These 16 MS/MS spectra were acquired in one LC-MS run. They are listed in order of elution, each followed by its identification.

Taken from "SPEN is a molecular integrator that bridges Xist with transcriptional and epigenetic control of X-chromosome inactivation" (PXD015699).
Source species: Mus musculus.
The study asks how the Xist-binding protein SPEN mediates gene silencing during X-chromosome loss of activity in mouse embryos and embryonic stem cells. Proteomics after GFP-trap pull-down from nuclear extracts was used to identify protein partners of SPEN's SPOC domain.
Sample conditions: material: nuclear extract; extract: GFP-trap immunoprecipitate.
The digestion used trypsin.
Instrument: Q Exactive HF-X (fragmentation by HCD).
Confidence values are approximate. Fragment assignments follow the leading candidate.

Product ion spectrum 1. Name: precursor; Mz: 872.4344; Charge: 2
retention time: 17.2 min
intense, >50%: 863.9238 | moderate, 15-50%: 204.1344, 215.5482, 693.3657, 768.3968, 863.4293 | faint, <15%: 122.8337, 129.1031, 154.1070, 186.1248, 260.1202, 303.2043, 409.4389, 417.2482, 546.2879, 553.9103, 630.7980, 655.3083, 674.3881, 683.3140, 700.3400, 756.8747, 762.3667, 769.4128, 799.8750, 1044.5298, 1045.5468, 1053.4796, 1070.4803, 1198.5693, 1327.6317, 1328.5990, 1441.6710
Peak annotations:
129.1031,y1-H2O
186.1248,y2-H2O
204.1344,y2
303.2043,y3
417.2482,y4
546.2879,y5
655.3083,b12-H2O 2+
674.3881,y6
683.3140,b6-NH3
693.3657,y13 2+
700.3400,b6
762.3667,b14-NH3 2+
863.4293,precursor-H2O 2+
863.9238,precursor-NH3 2+
1044.5298,y10
1053.4796,b10-NH3
1070.4803,b10
1198.5693,b11
1327.6317,b12
1441.6710,b13
Candidate: QTENARPSGEKENVGK (high, 90%)
Molecular formula: C70H118N24O28 | Calculated monoisotopic mass: 1742.8547 Da | Mass error: -0.3 ppm | Explained intensity: 72% | Measured neutral mass: 1742.854 Da

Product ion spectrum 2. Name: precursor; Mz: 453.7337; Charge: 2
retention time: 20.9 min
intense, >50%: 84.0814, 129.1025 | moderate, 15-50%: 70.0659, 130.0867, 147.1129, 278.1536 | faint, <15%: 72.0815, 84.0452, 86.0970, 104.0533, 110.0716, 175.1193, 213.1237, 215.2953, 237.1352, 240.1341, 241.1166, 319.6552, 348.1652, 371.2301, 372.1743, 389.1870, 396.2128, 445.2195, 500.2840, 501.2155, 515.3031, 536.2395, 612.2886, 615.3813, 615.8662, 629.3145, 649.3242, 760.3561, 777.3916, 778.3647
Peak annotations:
84.0452,E-H2O immonium
84.0814,K-NH3 immonium
86.0970,L/I immonium
104.0533,M immonium
129.1025,y1-H2O
130.0867,y1-NH3
147.1129,y1
240.1341,b2-H2O
241.1166,b2-NH3
278.1536,y2
371.2301,b3
372.1743,int. EIE
389.1870,y3-H2O
445.2195,precursor-NH3 2+
536.2395,y4
612.2886,b5-NH3
629.3145,b5
649.3242,y5
760.3561,b6
778.3647,y6
Candidate: KEIEEMK (very high, 99%)
Molecular formula: C38H67N9O14S | Calculated monoisotopic mass: 905.4528 Da | Mass error: +0.0 ppm | Explained intensity: 80% | Measured neutral mass: 905.453 Da

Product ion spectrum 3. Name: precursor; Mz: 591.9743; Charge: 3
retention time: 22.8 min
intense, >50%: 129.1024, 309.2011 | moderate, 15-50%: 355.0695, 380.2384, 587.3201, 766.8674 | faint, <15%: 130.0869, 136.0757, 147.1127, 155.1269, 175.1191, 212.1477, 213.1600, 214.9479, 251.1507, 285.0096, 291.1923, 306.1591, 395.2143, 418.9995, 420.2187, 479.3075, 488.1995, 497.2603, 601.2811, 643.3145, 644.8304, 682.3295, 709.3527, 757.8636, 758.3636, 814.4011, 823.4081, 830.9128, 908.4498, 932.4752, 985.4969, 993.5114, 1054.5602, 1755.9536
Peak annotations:
129.1024,y1-H2O
130.0869,y1-NH3
147.1127,y1
395.2143,y7 2+
488.1995,int. KDED
587.3201,y10 2+
601.2811,b5
644.8304,y11 2+
709.3527,y12 2+
757.8636,y13-H2O 2+
758.3636,y13-H2O 2+ iso1
766.8674,y13 2+
814.4011,b14 2+
830.9128,y14 2+
985.4969,b8
Candidate: LKDEDLRDSRQEAAK (very high, 99%)
Molecular formula: C72H124N24O28 | Calculated monoisotopic mass: 1772.9017 Da | Mass error: -0.3 ppm | Explained intensity: 47% | Measured neutral mass: 1772.901 Da

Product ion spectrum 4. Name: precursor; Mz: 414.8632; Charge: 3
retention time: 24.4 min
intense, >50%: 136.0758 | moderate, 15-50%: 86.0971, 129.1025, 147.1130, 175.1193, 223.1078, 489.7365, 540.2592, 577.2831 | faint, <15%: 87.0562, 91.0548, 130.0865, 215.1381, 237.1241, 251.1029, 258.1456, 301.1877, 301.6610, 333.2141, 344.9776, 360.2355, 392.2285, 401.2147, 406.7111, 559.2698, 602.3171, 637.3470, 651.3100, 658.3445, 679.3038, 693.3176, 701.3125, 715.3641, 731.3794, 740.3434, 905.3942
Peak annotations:
136.0758,Y immonium
175.1193,y1
237.1241,a2
401.2147,y3
489.7365,y7 2+
540.2592,y8 2+
651.3100,a5
679.3038,b5
693.3176,y5
Candidate: YTEREYPER (very high, 99%)
Molecular formula: C54H79N15O19 | Calculated monoisotopic mass: 1241.5677 Da | Mass error: +0.1 ppm | Explained intensity: 47% | Measured neutral mass: 1241.568 Da

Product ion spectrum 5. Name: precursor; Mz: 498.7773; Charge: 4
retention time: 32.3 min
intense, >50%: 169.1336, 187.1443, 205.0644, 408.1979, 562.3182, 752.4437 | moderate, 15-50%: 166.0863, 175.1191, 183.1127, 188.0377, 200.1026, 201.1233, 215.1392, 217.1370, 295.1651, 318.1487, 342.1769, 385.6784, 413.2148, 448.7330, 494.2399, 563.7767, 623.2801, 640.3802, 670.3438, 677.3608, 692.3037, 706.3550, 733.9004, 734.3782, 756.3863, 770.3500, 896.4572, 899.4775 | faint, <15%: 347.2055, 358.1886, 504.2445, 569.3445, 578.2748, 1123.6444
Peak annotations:
200.1026,b3
342.1769,b5
413.2148,b6
562.3182,y9 2+
677.3608,y11 2+
733.9004,y12 2+
Candidate: AAGAAAIITEPEHTKERVK (high, 90%)
Molecular formula: C86H146N26O28 | Calculated monoisotopic mass: 1991.0800 Da | Mass error: +0.1 ppm | Explained intensity: 15% | Measured neutral mass: 1991.080 Da

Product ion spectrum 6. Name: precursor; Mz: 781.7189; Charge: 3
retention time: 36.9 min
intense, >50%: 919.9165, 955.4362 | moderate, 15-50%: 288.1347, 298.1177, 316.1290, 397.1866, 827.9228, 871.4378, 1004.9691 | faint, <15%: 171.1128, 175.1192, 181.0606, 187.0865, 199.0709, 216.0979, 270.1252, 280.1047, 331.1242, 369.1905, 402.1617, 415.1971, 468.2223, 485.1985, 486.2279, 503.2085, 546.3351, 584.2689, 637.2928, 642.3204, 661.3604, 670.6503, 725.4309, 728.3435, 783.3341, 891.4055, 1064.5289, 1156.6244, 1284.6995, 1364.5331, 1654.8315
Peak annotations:
175.1192,y1
199.0709,b2-NH3
216.0979,b2
331.1242,b3
402.1617,b4
485.1985,b5-H2O
503.2085,b5
584.2689,b6-H2O
725.4309,y7
827.9228,y16 2+
871.4378,y17 2+
1064.5289,y21 2+
1156.6244,y11
1284.6995,y12
1654.8315,y16
Candidate: SQDATVSPGSEQSEKSPGPIVSR (high, 90%)
Molecular formula: C96H159N29O39 | Calculated monoisotopic mass: 2342.1350 Da | Mass error: -0.1 ppm | Explained intensity: 25% | Measured neutral mass: 2342.135 Da

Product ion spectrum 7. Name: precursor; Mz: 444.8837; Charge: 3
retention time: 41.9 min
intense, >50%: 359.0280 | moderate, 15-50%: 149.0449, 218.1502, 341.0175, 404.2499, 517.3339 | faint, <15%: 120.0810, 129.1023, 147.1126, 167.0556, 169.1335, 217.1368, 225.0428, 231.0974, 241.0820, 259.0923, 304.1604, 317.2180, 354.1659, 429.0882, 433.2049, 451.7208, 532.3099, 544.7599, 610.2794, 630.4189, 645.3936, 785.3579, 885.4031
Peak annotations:
217.1368,a2
304.1604,y2
433.2049,y3
451.7208,y7 2+
544.7599,y8 2+
610.2794,y9 2+
885.4031,y7-NH3
Candidate: IMWPRTDEER (high, 90%)
Molecular formula: C57H89N17O18S | Calculated monoisotopic mass: 1331.6292 Da | Mass error: +0.0 ppm | Explained intensity: 12% | Measured neutral mass: 1331.629 Da
Likely co-fragmented peptide: EEILSVAK (2+), giving y1 147.1126, y2 218.1502, b2 259.0923, y3 317.2180, y4 404.2499, y5 517.3339, y6 630.4189

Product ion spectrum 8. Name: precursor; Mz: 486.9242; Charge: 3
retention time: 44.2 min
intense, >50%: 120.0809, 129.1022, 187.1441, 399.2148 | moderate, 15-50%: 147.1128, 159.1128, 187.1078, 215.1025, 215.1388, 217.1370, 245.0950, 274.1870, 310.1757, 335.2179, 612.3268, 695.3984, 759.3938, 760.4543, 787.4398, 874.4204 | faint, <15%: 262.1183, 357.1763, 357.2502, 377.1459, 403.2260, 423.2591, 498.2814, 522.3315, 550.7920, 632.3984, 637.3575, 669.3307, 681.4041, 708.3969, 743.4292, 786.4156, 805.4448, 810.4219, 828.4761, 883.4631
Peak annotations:
129.1022,y1-H2O
147.1128,y1
310.1757,y2
403.2260,y7 2+
423.2591,y3
522.3315,y4
550.7920,y10 2+
637.3575,y5
708.3969,y6
787.4398,y7-H2O
805.4448,y7
Candidate: GSITHGTPADVLYK (high, 90%)
Molecular formula: C65H103N17O21 | Calculated monoisotopic mass: 1457.7514 Da | Mass error: -0.5 ppm | Explained intensity: 21% | Measured neutral mass: 1457.751 Da

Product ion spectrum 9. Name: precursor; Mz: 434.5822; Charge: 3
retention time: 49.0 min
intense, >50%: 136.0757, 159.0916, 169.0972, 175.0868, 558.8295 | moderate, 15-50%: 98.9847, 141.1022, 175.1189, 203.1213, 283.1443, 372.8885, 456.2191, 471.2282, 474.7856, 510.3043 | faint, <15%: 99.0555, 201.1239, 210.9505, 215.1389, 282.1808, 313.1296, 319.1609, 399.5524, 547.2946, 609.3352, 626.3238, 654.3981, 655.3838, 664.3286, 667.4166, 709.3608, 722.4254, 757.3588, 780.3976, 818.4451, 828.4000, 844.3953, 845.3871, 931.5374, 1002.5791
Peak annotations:
136.0757,Y immonium
175.1189,y1
282.1808,int. PAL
283.1443,b3
372.8885,y9 3+
474.7856,y7 2+
510.3043,y8 2+
558.8295,y9 2+
654.3981,y5-H2O
655.3838,y5-NH3
818.4451,y6-NH3
931.5374,y7-NH3
1002.5791,y8-NH3
Candidate: ANPALYVLRER (high, 90%)
Molecular formula: C58H96N18O16 | Calculated monoisotopic mass: 1300.7252 Da | Mass error: -0.3 ppm | Explained intensity: 43% | Measured neutral mass: 1300.725 Da
Likely co-fragmented peptide: DGWPAM(+15.99)GIHGDK (3+), giving y3 319.1609, y4 456.2191, y6 626.3238, y8 844.3953

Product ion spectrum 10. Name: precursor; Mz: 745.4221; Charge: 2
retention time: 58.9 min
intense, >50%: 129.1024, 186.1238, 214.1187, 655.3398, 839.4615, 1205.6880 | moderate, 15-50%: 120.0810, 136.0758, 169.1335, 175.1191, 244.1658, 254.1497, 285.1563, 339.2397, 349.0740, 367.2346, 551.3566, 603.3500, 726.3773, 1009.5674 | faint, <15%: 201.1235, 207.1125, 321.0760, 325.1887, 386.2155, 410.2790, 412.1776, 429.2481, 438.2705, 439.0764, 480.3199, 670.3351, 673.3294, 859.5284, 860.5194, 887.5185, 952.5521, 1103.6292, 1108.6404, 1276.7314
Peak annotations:
129.1024,y1-H2O
186.1238,a2
214.1187,b2
244.1658,y2
254.1497,int. PVG
285.1563,b3
325.1887,int. APVG
367.2346,int. VAPV
429.2481,y4
480.3199,int. PVGIL
551.3566,int. PVGILA
603.3500,y12 2+
655.3398,y6
726.3773,y7
839.4615,y8
952.5521,y9
1009.5674,y10
1108.6404,y11
1205.6880,y12
1276.7314,y13
Candidate: NVAPVGILAPEANPK (very high, 99%)
Molecular formula: C67H112N18O20 | Calculated monoisotopic mass: 1488.8300 Da | Mass error: -0.3 ppm | Explained intensity: 68% | Measured neutral mass: 1488.830 Da

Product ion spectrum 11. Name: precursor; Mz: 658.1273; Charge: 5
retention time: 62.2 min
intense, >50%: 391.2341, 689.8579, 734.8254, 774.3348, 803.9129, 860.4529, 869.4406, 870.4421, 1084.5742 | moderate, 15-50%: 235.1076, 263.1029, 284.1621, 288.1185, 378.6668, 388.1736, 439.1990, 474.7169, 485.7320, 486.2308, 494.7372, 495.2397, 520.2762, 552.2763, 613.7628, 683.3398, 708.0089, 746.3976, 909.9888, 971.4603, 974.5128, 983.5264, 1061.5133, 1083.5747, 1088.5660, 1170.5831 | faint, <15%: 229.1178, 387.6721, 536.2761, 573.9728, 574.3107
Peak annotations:
439.1990,b8 2+
474.7169,b9 2+
536.2761,y13 3+
552.2763,y9 2+
573.9728,y14 3+
574.3107,y14 3+ iso1
613.7628,b11 2+
689.8579,y11 2+
734.8254,b13 2+
746.3976,y12 2+
803.9129,y13 2+
860.4529,y14 2+
909.9888,y15 2+
974.5128,y16 2+
1088.5660,y18 2+
Candidate: NTHATTHNAYDLEVIDIFKIEREGESQR (high, 90%)
Molecular formula: C141H220N42O49 | Calculated monoisotopic mass: 3285.6014 Da | Mass error: -0.4 ppm | Explained intensity: 40% | Measured neutral mass: 3285.600 Da
Likely co-fragmented peptide: REAESNSITLSVYEPFK (3+), giving y3 391.2341, b4 486.2308, y4 520.2762, y5 683.3398, b7 774.3348, y7 869.4406, y9 1083.5747

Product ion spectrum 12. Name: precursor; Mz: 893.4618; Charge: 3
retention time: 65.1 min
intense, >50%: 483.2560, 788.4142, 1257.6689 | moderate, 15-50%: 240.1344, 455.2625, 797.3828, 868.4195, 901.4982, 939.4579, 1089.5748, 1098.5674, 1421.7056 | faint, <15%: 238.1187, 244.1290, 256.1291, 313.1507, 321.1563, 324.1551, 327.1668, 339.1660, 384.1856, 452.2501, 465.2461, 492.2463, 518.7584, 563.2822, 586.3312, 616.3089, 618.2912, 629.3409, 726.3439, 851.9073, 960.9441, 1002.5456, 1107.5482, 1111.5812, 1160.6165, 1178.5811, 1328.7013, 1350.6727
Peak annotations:
238.1187,int. SPA-H2O
240.1344,int. PAA
244.1290,b3
256.1291,int. SPA
313.1507,int. PSQ
324.1551,int. PPE
327.1668,int. SPAA
455.2625,a6
465.2461,b6-H2O
483.2560,b6
492.2463,int. PPEPA
563.2822,int. PAAPPE
629.3409,y12 2+
788.4142,y7
901.4982,y8
1002.5456,y9
1089.5748,y10
1098.5674,y22 2+
1160.6165,y11
1257.6689,y12
1328.7013,y13
1350.6727,b15
1421.7056,b16
Candidate: GVSPAAPPEPAAYAAAPASTLPSQTVEK (high, 90%)
Molecular formula: C119H188N30O40 | Calculated monoisotopic mass: 2677.3599 Da | Mass error: +1.4 ppm | Explained intensity: 72% | Measured neutral mass: 2677.364 Da

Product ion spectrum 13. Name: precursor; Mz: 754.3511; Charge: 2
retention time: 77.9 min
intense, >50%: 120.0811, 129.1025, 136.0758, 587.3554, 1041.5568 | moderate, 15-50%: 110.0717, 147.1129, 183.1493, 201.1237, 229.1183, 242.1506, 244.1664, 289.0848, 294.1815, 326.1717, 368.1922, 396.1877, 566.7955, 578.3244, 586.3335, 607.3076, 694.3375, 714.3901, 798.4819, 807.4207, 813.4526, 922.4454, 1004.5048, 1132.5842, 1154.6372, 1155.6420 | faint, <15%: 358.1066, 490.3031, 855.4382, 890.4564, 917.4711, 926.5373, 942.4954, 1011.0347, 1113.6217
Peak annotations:
129.1025,y1-H2O
147.1129,y1
289.0848,b2
358.1066,b3-H2O
566.7955,y12 2+
607.3076,y7
694.3375,y8
807.4207,y9
922.4454,y10
1132.5842,y12
Candidate: (+42.01)-MDSPLDLSSSAASGK (very high, 99%)
Molecular formula: C61H102N16O26S | Calculated monoisotopic mass: 1506.6872 Da | Mass error: +0.3 ppm | Explained intensity: 27% | Measured neutral mass: 1506.688 Da
Likely co-fragmented peptide: VSLERLDLDLTSDSQPPVFK (3+), giving y2 294.1815, y4 490.3031, y5 587.3554, y8 917.4711, y9 1004.5048, b9 1041.5568, b10 1154.6372

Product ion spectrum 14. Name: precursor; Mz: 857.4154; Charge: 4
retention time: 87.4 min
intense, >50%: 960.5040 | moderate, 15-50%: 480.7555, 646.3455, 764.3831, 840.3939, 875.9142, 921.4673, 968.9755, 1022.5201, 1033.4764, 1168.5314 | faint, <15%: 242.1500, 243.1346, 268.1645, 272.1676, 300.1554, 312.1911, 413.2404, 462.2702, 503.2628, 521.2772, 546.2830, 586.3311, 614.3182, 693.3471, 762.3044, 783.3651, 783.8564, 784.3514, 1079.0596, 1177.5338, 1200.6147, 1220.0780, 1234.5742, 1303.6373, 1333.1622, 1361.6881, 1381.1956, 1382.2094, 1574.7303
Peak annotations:
268.1645,int. PVA
480.7555,y8 2+
546.2830,y4
693.3471,y5
762.3044,b6
764.3831,y6
783.8564,b12 2+
784.3514,b12 2+ iso1
840.3939,b13 2+
875.9142,b14 2+
960.5040,y8
1033.4764,b16 2+
1168.5314,b19-H2O 2+
1177.5338,b19 2+
1333.1622,y22 2+
1361.6881,y12
Candidate: REEMTDDRAWYLIAWENSSIPVAFSHFR (high, 90%)
Molecular formula: C155H224N42O45S | Calculated monoisotopic mass: 3425.6251 Da | Mass error: +2.1 ppm | Explained intensity: 63% | Measured neutral mass: 3425.632 Da

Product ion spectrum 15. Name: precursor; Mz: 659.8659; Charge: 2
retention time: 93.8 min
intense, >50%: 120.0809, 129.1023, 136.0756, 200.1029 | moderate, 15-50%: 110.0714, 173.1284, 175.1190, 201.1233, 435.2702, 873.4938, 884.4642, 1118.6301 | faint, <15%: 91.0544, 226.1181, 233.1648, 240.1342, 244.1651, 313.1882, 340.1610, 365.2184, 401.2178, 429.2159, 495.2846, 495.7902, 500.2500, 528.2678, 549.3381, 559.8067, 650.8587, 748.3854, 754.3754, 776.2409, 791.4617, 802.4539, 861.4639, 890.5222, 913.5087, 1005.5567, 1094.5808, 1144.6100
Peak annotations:
120.0809,F immonium
175.1190,y1
401.2178,a4
429.2159,b4
435.2702,y3
500.2500,b5
650.8587,precursor-H2O 2+
802.4539,y6-NH3
873.4938,y7-NH3
884.4642,b8
890.5222,y7
1144.6100,b10
Candidate: (-17.03)-QGFIALRDLFR (high, 90%)
Molecular formula: C62H95N17O15 | Calculated monoisotopic mass: 1317.7194 Da | Mass error: -1.6 ppm | Explained intensity: 35% | Measured neutral mass: 1317.717 Da
Likely co-fragmented peptide: AQLDVLEALFAK (2+), giving b2 200.1029, b3 313.1882, y3 365.2184, y5 549.3381, y7 791.4617, y9 1005.5567

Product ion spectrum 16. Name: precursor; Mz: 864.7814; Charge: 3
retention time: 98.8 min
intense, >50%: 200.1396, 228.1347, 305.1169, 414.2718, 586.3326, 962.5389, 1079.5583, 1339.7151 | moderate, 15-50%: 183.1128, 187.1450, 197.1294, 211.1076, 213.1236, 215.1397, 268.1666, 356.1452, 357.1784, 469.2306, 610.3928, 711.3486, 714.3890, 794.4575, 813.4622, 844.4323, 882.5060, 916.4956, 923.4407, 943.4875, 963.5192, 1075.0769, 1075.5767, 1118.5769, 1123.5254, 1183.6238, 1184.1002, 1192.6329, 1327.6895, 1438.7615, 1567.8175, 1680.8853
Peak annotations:
200.1396,a2
211.1076,b2-NH3
228.1347,b2
356.1452,int. PEE
357.1784,b3
469.2306,int. PEEL
916.4956,y8
1075.0769,y18 2+
1075.5767,y18 2+ iso1
1079.5583,y9
1118.5769,y19 2+
1192.6329,y10
1339.7151,y11
1438.7615,y12
1567.8175,y13
1680.8853,y14
Candidate: NLESPEELIEVFIYGSQNNKIR (high, 90%)
Molecular formula: C115H182N30O38 | Calculated monoisotopic mass: 2591.3231 Da | Mass error: -0.3 ppm | Explained intensity: 46% | Measured neutral mass: 2591.322 Da